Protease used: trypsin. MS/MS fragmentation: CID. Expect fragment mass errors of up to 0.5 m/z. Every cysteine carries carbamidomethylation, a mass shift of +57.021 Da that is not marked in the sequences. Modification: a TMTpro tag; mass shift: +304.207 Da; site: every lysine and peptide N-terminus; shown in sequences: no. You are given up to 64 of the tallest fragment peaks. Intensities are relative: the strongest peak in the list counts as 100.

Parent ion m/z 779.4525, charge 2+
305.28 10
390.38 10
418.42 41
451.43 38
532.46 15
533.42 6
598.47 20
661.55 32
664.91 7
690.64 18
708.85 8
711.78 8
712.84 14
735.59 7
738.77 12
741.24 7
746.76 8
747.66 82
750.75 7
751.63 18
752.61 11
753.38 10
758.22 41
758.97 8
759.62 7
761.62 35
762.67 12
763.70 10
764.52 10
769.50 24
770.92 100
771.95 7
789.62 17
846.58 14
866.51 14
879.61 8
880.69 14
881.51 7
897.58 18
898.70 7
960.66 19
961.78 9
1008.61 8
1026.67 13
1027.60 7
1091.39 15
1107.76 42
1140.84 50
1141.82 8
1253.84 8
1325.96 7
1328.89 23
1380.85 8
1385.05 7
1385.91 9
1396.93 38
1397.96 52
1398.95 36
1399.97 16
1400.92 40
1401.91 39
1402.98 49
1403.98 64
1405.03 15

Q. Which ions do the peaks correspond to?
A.
- 451.43: y1
- 598.47: y2
- 769.50: y4
- 897.58: y5
- 1026.67: y6
- 1140.84: y7
- 418.42: b1
- 532.46: b2
- 661.55: b3
- 789.62: b4
- 846.58: b5
- 960.66: b6
- 1107.76: b7
- 879.61: y5-H2O
- 880.69: y5-NH3
- 1008.61: y6-H2O
- 390.38: a1
- 770.92: p-H2O++
- 533.42: b2 isotope
- 881.51: y5-NH3 isotope
- 898.70: y5 isotope
- 961.78: b6 isotope
- 1027.60: y6 isotope
- 1141.82: y7 isotope

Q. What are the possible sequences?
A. LNEQGNFK 99%

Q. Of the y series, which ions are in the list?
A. y1, y2, y4, y5, y6 and y7.

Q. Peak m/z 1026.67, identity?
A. The identity of the m/z 1026.67 peak is y6: the last 6 residues (EQGNFK), charge 1+.

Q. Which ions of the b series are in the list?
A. b1, b2, b3, b4, b5, b6 and b7.

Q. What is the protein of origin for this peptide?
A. E3 ubiquitin-protein ligase RBBP6 (RBBP6, Q7Z6E9), residues 1434 to 1441.